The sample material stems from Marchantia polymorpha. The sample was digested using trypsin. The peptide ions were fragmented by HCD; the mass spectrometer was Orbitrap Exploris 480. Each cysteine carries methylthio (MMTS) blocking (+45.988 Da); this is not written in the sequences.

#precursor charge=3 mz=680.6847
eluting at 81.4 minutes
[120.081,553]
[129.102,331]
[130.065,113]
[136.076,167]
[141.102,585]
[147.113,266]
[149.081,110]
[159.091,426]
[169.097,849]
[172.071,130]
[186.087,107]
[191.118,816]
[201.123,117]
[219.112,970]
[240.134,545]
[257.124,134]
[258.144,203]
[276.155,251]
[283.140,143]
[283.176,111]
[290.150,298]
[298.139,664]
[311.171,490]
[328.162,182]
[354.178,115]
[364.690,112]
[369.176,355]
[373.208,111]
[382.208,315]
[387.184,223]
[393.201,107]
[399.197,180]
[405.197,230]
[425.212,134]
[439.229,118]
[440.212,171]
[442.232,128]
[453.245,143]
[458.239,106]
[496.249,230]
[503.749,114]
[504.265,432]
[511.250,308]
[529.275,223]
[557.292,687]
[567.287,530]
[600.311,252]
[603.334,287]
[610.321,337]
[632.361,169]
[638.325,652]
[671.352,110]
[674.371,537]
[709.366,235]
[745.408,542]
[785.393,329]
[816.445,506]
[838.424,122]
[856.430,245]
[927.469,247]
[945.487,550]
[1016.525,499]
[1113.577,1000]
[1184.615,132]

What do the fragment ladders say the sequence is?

From precursor m/z 680.6847 and charge 3+, the neutral mass comes to 2039.032 Da.

From the C-terminus, the y series, with water plus one proton (19.018) as its origin:
y1 147.113: +128.095 = K
y2 276.155: +129.042 = E
y3 405.197: +129.042 = E
y4 504.265: +99.068 = V
y5 603.334: +99.069 = V
y6 674.371: +71.037 = A
y7 745.408: +71.037 = A
y8 816.445: +71.037 = A
y9 945.487: +129.042 = E
y10 1016.525: +71.038 = A
y11 1113.577: +97.052 = P
y12 1184.615: +71.038 = A
Interval from the last y ion to the full peptide (MH+): 855.42 = residues left unassigned

Here is the b series, read from the N-terminus and starting from a proton (1.007):
b2 219.112: +218.105 = a mass that would fit A + F
b3 290.150: +71.038 = A
b5 458.239: +168.089 = a mass that would fit A + P
b6 529.275: +71.036 = A
b7 600.311: +71.036 = A
b8 671.352: +71.041 = A
b ion 785.393: +114.041 = perhaps N, or G + G
b ion 856.430: +71.037 = A
b ion 927.469: +71.039 = A

Sequence with mass gaps: {218.105}A{168.089}AAA{114.041}AAPAEAAAVVEEK.

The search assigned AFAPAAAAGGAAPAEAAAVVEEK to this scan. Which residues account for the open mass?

Gap 218.105 -> AF (218.106)
Gap 168.089 -> PA (168.090)
Gap 114.041 -> GG (114.043)
Calculated mass 2039.032 Da; observed 2039.032 Da.

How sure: confident
Peak assignments: imm(F) at 120.081; y1-H2O at 129.102; int(AP-CO) at 141.102; y1 at 147.113; int(AP) at 169.097; int(AGG) at 186.087; a2 at 191.118; b2 at 219.112; int(APA) at 240.134; int(AAGG) at 257.124; y2-H2O at 258.144; y2 at 276.155; b3 at 290.150; int(PAE) at 298.139; int(APAA) at 311.171; y7-NH3^2 at 364.690; int(APAE) at 369.176; y7^2 at 373.208; int(PAAAA) at 382.208; y3-H2O at 387.184; y3 at 405.197; int(PAAAAG) at 439.229; int(PAEAA) at 440.212; b5 at 458.239; y4 at 504.265; int(PAEAAA) at 511.250; b6 at 529.275; y11^2 at 557.292; b7 at 600.311; y5 at 603.334; b8 at 671.352; y6 at 674.371; y7 at 745.408; b10 at 785.393; y8 at 816.445; b11-H2O at 838.424; b11 at 856.430; b12 at 927.469; y9 at 945.487; y10 at 1016.525; y11 at 1113.577; y12 at 1184.615